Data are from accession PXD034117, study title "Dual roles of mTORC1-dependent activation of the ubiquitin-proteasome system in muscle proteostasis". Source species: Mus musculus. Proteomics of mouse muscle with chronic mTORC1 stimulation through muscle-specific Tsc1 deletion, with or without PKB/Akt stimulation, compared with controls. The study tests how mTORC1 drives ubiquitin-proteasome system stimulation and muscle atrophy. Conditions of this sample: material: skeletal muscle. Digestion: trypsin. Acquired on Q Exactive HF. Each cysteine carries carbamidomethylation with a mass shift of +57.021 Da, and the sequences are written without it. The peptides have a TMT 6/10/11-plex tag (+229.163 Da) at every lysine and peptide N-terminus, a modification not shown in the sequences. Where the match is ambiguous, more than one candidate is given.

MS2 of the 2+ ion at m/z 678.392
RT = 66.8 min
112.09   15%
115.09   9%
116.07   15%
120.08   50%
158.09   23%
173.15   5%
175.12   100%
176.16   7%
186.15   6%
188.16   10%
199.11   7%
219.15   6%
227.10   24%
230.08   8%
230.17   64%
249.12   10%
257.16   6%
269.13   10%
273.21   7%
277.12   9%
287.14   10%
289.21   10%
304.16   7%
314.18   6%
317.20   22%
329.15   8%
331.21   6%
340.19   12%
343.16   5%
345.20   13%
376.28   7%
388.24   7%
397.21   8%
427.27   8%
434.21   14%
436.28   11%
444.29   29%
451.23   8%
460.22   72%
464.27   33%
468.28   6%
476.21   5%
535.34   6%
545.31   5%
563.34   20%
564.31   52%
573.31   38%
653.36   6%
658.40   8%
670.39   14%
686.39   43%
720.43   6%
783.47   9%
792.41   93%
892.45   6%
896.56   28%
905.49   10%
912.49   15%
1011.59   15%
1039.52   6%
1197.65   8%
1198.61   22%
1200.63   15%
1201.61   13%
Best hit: DDILPELGVR - 99%
PTMs: only the fixed ones | Molecular formula: C57[13C]4H103N14[15N]O19 | Explained intensity: 52% | Bonds covered: 7 of 9 | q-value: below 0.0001 | Source protein: Cysteine--tRNA ligase, cytoplasmic (Cars1, Q9ER72) | Protein positions: 702-711 | Order taken from the database: P5-E6, G8-V9
Peak labels: 112.09 immonium R-NH3, 158.09 y1-NH3, 175.12 y1, 199.11 internal PE-CO, 227.10 internal PE, 230.17 intact tag, 257.16 y2-NH3, 314.18 y3-NH3, 317.20 a1, 331.21 y3, 340.19 internal LPE, 345.20 b1, 397.21 internal PELG, 427.27 y4-NH3, 444.29 y4, 460.22 b2, 545.31 a3, 573.31 b3, 653.36 y6-NH3, 658.40 a4, 670.39 y6, 686.39 b4, 783.47 y7, 896.56 y8, 912.49 b6, 1011.59 y9